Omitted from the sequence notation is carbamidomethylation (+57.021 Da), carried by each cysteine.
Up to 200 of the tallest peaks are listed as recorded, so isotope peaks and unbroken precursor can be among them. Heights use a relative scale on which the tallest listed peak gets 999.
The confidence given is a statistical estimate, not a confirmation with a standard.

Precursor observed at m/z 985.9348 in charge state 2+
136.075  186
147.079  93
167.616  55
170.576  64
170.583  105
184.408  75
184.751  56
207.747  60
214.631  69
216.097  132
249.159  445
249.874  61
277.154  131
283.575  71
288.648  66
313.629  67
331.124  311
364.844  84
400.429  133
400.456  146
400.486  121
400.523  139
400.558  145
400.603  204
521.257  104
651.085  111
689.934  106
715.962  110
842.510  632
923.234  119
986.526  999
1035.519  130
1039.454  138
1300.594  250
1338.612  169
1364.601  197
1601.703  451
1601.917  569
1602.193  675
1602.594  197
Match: LYSQDPNNLM[Oxidation]EESSAEK [90%]
Theoretical neutral mass: 1969.8575 Da | Backbone bonds with an ion: 4 of 16 | Residues the ladder does not order: L1-Y2, S3-D5, P6-N8, L9-E12, S13-K17
Identified fragments: y5 at 521.257, y9 at 1039.454, y12 at 1364.601, b2 at 277.154, y12-CH4SO at 1300.594, a2 at 249.159, imm Y at 136.075

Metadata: Organism: Schistosoma mansoni. Sample details: material: esophageal fragment of adult worm; time: adult, 45 days after mouse infection. Enzymatic digestion was performed using trypsin. The instrument used was Q Exactive HF.